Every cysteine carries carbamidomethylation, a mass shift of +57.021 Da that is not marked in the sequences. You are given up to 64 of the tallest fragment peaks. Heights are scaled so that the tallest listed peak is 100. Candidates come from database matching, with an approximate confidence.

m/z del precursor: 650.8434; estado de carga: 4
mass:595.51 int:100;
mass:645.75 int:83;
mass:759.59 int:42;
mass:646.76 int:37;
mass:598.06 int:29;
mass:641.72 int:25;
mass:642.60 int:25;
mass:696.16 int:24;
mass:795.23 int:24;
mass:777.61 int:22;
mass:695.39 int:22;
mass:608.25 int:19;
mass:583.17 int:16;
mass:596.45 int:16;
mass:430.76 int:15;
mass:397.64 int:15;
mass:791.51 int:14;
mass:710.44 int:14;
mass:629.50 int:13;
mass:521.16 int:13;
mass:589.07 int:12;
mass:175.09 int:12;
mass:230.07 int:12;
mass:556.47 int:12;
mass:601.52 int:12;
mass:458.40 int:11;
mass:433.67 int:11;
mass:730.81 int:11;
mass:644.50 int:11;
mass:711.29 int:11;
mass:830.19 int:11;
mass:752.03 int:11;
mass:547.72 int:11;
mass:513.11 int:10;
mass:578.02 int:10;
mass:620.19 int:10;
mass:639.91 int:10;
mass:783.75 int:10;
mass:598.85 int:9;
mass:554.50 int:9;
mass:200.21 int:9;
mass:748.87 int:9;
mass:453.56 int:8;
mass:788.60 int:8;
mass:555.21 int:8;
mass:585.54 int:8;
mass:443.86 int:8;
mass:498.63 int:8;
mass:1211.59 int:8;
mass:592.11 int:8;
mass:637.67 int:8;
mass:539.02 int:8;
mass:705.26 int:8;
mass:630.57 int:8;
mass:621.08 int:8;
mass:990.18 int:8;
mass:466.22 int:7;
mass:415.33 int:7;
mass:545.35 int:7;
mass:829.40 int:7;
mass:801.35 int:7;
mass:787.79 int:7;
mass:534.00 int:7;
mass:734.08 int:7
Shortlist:
  GTAVCHWTVAGAVTPPERPAAKPAR (fairly high)
Modified residues: only the fixed ones | Precursor mass error: +0.1 ppm | Cleavages seen: 7 of 24 | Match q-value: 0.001 | Protein match: Secreted protein (KEC54_22260, A0AAX3WCR0) | Location: 121-145 | Taxon: Methylorubrum extorquens
Labelled peaks:
175.09,y_1
230.07,b_3
595.51,y_11^2 or y_6-H2O
608.25,b_6-H2O
645.75,y_12^2
695.39,y_13^2
710.44,y_7
730.81,y_14^2
759.59,y_15^2
1211.59,b_12

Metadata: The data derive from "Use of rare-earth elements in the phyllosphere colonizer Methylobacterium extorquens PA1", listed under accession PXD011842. Species of origin: Methylorubrum extorquens PA1. The sample: strain: PA1; material: bacterial cells; setting: in planta (Arabidopsis thaliana phyllosphere). The proteins had been digested by trypsin. Tandem mass spectra were obtained on Orbitrap Fusion by means of HCD fragmentation. Low-resolution MS/MS; allow 0.5 m/z on fragment masses.